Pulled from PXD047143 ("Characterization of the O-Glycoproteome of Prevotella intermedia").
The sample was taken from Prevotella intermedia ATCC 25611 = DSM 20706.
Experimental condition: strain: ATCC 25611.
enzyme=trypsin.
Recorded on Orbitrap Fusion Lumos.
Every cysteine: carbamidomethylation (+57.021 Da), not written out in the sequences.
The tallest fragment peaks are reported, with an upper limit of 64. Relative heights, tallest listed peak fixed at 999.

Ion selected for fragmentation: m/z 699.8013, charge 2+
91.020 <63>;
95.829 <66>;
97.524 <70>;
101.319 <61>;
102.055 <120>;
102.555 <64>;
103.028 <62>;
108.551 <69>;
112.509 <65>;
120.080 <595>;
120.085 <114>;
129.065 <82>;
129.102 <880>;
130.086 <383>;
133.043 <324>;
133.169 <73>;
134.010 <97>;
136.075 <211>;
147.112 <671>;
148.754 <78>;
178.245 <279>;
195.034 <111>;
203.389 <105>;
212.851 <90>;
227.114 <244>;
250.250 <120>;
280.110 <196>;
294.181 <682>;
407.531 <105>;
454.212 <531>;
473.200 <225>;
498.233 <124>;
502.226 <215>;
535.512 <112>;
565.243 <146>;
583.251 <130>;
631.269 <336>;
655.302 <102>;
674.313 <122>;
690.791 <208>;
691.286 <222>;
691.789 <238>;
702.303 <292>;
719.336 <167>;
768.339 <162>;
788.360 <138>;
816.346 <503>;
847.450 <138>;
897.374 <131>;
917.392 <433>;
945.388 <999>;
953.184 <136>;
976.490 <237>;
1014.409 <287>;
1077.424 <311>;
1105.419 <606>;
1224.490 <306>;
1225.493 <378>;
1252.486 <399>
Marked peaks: b8 = 945.388, y1-H2O = 129.102, y2 = 294.181, y1 = 147.112, b9 = 1105.419, imm F = 120.080, y3 = 454.212, b7 = 816.346, a8 = 917.392, b10 = 1252.486, y1-NH3 = 130.086, a10 M+1 = 1225.493, b5 = 631.269, imm C(cam) = 133.043, a9 = 1077.424, a10 = 1224.490, b6 = 702.303, b2-NH3 = 227.114, parent-NH3 2+ M+1 = 691.789, b8 2+ = 473.200, parent-NH3 2+ = 691.286, b4 = 502.226, parent-H2O 2+ = 690.791, y6 = 768.339, y4-H2O = 565.243, y7 = 897.374, y4 = 583.251, a6 = 674.313, imm E = 102.055
Call: SREEEANECFK
Confidence in the match: very high
Modified residues: only the fixed ones
Chemical formula: C56H87N17O23S
Calculated mass: 1397.5881 Da
Matched intensity: 75%
Cleavages seen: 7 of 10
Precursor neutral mass: 1397.588 Da
Order taken from the database: S1-E4